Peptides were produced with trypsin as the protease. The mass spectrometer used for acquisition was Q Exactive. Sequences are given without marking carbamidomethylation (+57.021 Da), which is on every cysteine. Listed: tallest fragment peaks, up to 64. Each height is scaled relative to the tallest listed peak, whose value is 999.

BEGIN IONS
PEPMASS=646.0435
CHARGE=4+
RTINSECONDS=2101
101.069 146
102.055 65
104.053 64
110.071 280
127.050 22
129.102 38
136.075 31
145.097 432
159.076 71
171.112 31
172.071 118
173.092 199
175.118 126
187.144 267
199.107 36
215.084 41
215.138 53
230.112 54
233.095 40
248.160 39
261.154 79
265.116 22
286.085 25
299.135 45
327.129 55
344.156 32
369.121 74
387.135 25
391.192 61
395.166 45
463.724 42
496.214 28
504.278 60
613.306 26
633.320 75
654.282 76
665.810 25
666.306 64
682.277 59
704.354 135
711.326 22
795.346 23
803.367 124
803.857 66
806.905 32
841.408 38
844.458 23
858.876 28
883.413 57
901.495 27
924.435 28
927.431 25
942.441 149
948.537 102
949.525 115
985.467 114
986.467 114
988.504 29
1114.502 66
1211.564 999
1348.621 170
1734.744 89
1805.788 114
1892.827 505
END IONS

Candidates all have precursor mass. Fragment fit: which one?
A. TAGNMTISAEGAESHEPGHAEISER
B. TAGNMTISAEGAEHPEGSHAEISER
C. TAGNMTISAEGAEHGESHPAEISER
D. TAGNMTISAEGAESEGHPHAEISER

B, TAGNMTISAEGAEHPEGSHAEISER. b and y ions matched in the spectrum: 14 for A, 17 for B, 14 for C and 14 for D.

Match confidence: very strong
Ion assignments:
m/z 102.06: immonium E
m/z 104.05: immonium M
m/z 110.07: immonium H
m/z 145.10: a2
m/z 159.08: internal-SA
m/z 172.07: internal-GN
m/z 173.09: b2
m/z 175.12: y1
m/z 187.14: internal-TI-28
m/z 215.08: internal-MT-18
m/z 215.14: internal-TI
m/z 230.11: b3
m/z 233.10: internal-MT
m/z 327.13: b4-17
m/z 344.16: b4
m/z 391.19: y3
m/z 395.17: internal-GAEH
m/z 504.28: y4
m/z 633.32: y5
m/z 665.81: y12-18^2+
m/z 666.31: y12-17^2+
m/z 704.35: y6
m/z 803.37: y15^2+
m/z 841.41: y7
m/z 858.88: y16-18^2+
m/z 985.47: y9
m/z 986.47: y9 M+1
m/z 1114.50: y10
m/z 1211.56: y11
m/z 1348.62: y12
m/z 1734.74: y16
m/z 1805.79: y17
m/z 1892.83: y18